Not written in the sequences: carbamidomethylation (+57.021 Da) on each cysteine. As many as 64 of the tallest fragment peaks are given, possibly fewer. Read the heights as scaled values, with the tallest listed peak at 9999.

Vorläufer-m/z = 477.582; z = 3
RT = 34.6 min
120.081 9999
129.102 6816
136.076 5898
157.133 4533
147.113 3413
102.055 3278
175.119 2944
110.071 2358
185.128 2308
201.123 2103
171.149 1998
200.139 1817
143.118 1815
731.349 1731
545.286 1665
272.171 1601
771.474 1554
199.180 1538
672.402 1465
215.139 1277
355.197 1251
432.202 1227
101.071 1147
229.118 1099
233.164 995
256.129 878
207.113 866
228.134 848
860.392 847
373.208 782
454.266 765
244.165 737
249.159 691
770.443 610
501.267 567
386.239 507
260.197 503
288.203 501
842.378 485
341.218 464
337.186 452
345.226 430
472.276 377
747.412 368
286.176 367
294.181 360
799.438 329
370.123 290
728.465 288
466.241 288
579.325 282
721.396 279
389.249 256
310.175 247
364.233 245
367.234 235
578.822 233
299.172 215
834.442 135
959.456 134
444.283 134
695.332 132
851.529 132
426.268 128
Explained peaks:
175.119 → y1+
272.171 → y2+
432.202 → y3+
545.286 → y4+
731.349 → y6+
860.392 → y7+
959.456 → y8+
286.176 → b3+
373.208 → b4+
472.276 → b5+
842.378 → y7-H2O+
355.197 → b4-H2O+
454.266 → b5-H2O+
171.149 → a2+
444.283 → a5+
102.055 → imm. E
Rank 1: VVSSVVEGELCPR
Estimated probability: 99%
Other candidates: n/a
Modified residues: only the fixed ones | Intensity explained: 24% | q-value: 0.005 | Observed mass: 1429.724 Da | Residues the ladder does not order: V1-S3, G8-E9

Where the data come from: The digestion used trypsin. Mass spectrometer used: Q Exactive HF.